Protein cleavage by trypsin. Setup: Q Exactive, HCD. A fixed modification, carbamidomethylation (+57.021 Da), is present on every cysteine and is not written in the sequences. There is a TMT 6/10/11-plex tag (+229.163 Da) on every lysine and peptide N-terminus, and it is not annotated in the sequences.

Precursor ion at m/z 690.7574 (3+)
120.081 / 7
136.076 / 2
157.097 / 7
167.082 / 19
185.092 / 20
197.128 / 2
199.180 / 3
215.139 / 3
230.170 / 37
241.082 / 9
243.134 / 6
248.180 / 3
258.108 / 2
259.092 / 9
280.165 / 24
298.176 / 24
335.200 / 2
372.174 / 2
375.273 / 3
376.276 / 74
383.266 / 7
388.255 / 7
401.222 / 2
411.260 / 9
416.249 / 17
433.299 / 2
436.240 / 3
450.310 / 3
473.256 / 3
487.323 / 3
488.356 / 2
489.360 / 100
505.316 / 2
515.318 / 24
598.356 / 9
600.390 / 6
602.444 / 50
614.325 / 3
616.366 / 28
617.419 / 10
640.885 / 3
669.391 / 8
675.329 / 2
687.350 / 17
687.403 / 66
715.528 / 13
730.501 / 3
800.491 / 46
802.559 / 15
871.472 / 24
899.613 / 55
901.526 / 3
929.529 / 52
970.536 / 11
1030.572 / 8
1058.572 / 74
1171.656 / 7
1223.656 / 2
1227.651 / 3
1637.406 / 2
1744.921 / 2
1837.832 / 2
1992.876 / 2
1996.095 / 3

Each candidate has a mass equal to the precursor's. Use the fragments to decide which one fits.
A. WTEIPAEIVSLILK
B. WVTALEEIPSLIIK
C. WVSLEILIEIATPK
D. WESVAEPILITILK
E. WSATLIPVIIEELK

B; WVTALEEIPSLIIK. Looking at matched b and y ions, we get 6 for A, 15 for B, 3 for C, 4 for D and 4 for E.

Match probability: 0.99
Assigned peaks: int. PS-CO at 157.10 | int. PS-H2O at 167.08 | int. PS at 185.09 | int. LE-CO at 215.14 | whole tag at 230.17 | int. EE-H2O at 241.08 | int. LE at 243.13 | int. EE at 259.09 | int. IPS-H2O at 280.17 | int. IPS at 298.18 | int. LEE at 372.17 | y1 at 376.28 | a1 at 388.26 | int. IPSL at 411.26 | b1 at 416.25 | y6^2 at 450.31 | a2 at 487.32 | y2 at 489.36 | b2 at 515.32 | b3-H2O at 598.36 | y3 at 602.44 | b3 at 616.37 | b4-H2O at 669.39 | b4 at 687.40 | y4 at 715.53 | b5 at 800.49 | y5 at 802.56 | y6 at 899.61 | b6 at 929.53 | a7 at 1030.57 | b7 at 1058.57 | b8 at 1171.66